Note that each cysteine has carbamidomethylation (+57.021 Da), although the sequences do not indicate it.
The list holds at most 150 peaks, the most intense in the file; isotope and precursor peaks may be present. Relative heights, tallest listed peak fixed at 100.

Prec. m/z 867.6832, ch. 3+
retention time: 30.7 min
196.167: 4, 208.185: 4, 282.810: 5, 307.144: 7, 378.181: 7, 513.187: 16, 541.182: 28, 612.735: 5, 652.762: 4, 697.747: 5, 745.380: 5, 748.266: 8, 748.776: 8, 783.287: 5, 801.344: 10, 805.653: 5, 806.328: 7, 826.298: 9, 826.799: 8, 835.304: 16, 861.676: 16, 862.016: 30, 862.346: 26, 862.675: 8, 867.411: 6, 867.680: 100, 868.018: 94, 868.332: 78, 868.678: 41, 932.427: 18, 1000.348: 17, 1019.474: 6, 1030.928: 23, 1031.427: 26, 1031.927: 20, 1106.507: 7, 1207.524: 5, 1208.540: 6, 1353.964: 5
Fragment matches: y2 at 307.144, y3 at 378.181, y8 at 932.427, y9 at 1019.474, y10 at 1106.507, y11 at 1207.524, y14^2 at 801.344, y18^2 at 1030.928, y21^3 at 805.653, b5 at 541.182, b9 at 1000.348, b12^2 at 697.747, b13^2 at 748.266, b15^2 at 835.304, b15-H2O^2 at 826.298, a5 at 513.187, prec-H2O^3 at 861.676, prec-NH3^3 at 862.016, prec^3 at 867.680, b15-H2O^2+i at 826.799, prec-NH3^3+i at 862.346, prec-NH3^3+2i at 862.675, prec^3+i at 868.018, y18^2+i at 1031.427, y18^2+2i at 1031.927
Putative IDs:
1. ADCGHPCMAPCHTSSPCPVTACK (fairly confident)
PTMs: only the fixed ones
Molecular formula: C102H161N33O35S6
Theoretical neutral mass: 2600.0157 Da
Share of listed intensity explained: 74%
Bond coverage: 9 of 22
Taxon: Homo sapiens

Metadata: Biological source: Homo sapiens. Protein digestion was performed with trypsin. Ions fragmented via HCD.